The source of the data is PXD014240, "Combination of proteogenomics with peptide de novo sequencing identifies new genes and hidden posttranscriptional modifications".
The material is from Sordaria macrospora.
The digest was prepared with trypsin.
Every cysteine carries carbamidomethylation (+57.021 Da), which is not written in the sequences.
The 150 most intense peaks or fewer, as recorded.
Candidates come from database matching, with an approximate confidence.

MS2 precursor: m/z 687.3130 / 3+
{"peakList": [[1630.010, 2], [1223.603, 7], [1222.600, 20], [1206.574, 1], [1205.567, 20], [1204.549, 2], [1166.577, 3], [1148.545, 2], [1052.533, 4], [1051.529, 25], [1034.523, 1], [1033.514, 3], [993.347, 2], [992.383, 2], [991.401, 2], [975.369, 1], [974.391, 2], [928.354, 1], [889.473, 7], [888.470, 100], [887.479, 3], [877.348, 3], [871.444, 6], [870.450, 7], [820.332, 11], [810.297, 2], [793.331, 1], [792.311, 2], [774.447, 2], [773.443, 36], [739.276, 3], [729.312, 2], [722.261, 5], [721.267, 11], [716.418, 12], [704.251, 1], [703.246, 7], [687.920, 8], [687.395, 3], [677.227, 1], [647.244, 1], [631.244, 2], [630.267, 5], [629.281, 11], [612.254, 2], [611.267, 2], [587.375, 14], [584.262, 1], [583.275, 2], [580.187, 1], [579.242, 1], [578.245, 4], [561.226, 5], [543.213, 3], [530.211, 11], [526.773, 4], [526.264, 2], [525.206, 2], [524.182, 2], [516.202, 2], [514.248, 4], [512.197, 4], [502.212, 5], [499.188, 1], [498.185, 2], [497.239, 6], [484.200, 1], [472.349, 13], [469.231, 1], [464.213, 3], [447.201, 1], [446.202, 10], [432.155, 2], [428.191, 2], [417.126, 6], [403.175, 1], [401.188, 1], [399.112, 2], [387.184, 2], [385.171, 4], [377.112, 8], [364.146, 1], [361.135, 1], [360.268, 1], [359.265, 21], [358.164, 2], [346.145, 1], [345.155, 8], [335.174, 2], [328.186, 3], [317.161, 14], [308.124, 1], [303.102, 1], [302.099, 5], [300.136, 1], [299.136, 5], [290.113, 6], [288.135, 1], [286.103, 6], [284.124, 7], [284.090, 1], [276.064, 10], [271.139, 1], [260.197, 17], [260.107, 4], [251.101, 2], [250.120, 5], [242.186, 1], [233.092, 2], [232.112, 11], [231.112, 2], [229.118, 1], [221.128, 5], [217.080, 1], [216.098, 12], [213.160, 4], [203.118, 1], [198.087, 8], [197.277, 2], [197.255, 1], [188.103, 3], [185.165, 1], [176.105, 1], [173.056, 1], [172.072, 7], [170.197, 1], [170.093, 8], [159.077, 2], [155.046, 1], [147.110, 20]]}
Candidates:
  GGTFTDCVGNYN(deam)GEDIVIK	near certain, 99%
Theoretical neutral mass: 2058.9204 Da
Explained intensity: 69%
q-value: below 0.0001
Protein: 5-oxoprolinase (SMACR_03136, A0A8S8ZXX1)
Measured neutral mass: 2058.917 Da
Labelled peaks:
y1 147.110
y2 260.197
y3 359.265
y4 472.349
y5 587.375
y6 716.418
y7 773.443
y8 888.470
y9 1051.529
y9++ 526.264
y11 1222.600
b3 216.098
b5 464.213
b7 739.276
y2-H2O 242.186
y8-H2O 870.450
y9-H2O 1033.514
y10-NH3 1148.545
y11-NH3 1205.567
b3-H2O 198.087
b4-H2O 345.155
b5-H2O 446.202
b6-H2O 561.226
b7-H2O 721.267
b8-H2O 820.332
b9-H2O 877.348
b10-H2O 991.401
b10-NH3 992.383
a3 188.103
int(GT) 159.077
int(GN) 172.072
int(N(deam)G) 173.056
int(IV-CO) 185.165
int(IV) 213.160
int(TD) 217.080
int(DI) 229.118
int(CV-CO) 232.112
int(CV) 260.107
int(VGN) 271.139
int(DC) 276.064
int(N(deam)GE-H2O) 284.090
int(N(deam)GE) 302.099
int(DIV) 328.186
int(EDI) 358.164
int(TDC) 377.112
int(N(deam)GED) 417.126
int(DCVG) 432.155
int(FTDC) 524.182
int(N(deam)GE) M+1 303.102
y3 M+1 360.268
b5-H2O M+1 447.201
y7 M+1 774.447
y8 M+1 889.473
y9-H2O M+1 1034.523
y9 M+1 1052.533
y11-NH3 M+1 1206.574
y11 M+1 1223.603